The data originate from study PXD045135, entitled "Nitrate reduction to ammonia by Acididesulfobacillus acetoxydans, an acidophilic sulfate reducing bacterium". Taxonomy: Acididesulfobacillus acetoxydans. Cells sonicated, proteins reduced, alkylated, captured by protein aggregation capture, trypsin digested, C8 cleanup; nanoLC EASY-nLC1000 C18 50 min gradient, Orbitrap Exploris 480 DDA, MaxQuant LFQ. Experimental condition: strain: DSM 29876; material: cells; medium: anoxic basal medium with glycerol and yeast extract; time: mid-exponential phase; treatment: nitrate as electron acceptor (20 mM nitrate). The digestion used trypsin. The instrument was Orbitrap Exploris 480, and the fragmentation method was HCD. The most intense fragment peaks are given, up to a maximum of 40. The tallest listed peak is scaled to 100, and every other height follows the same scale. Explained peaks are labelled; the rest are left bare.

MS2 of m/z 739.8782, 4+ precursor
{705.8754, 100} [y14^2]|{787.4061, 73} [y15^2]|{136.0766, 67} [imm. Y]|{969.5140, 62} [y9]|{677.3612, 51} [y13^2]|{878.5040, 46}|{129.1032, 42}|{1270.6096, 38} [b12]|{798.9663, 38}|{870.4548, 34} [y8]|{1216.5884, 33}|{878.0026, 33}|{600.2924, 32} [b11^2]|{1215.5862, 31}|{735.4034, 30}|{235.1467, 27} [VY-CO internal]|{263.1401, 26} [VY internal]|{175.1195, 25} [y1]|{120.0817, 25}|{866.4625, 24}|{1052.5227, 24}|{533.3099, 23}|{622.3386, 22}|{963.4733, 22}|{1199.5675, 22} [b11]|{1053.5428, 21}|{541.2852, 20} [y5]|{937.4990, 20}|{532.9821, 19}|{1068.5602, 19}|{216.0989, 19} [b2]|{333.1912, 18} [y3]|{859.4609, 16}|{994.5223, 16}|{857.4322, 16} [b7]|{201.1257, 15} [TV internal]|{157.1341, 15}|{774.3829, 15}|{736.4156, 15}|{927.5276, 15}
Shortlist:
- TNLEHVYLGGDALYGPSTVVESIAHGTR (confidence 0.90)
Modifications: none
Formula: C130H202N36O43
Precursor error: +3.7 ppm
Source protein: Selenate reductase, YgfK subunit (DEACI_0297, A0A8S0Y4I8)
Protein positions: 824-851
Species: Acididesulfobacillus acetoxydans
Precursor neutral mass: 2955.484 Da
Order not fixed by the main ion series: T1-N2, L3-Y7, L8-D11, P16-V19, E21-I23, A24-H25, G26-T27